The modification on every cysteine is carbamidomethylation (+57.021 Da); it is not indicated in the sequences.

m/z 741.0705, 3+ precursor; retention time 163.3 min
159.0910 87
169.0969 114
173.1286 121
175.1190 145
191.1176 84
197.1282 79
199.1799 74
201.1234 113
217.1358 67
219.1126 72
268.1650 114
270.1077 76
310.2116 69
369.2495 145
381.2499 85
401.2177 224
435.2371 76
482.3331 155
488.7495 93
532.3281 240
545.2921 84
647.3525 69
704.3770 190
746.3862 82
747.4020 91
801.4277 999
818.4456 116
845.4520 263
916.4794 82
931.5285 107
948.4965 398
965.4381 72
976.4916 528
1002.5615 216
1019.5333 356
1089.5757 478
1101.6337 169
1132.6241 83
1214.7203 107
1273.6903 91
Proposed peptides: {"SPIHPDVVMLIAFPGDILMR": "99%"}
Mods: none | Elemental formula: C102H165N25O26S2 | Calculated mass: 2220.1799 Da | Error: +4.4 ppm | Intensity explained: 68% | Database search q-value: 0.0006 | Protein match: Excitatory amino acid transporter 2 (Slc1a2, P43006) | Protein positions: 68-87 | Taxon: Mus musculus | Specificity: one end was not made by the enzyme | Order taken from the database: S1-H4, P5-V7, I17-M19
Fragment matches: 175.1190 is y1; 532.3281 is y4; 647.3525 is y5; 704.3770 is y6; 801.4277 is y7; 401.2177 is y7^2+; 948.4965 is y8; 1019.5333 is y9; 1132.6241 is y10; 435.2371 is b4; 746.3862 is b7; 845.4520 is b8; 976.4916 is b9; 488.7495 is b9^2+; 1089.5757 is b10; 545.2921 is b10^2+; 1273.6903 is b12; 191.1176 is int. AF-CO; 219.1126 is int. AF; 270.1077 is int. PGD

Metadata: organism=Mus musculus. Conditions of this sample: genotype: wild type. Enzymatic digestion was performed using trypsin. Instrument and fragmentation method: Q Exactive Plus, HCD.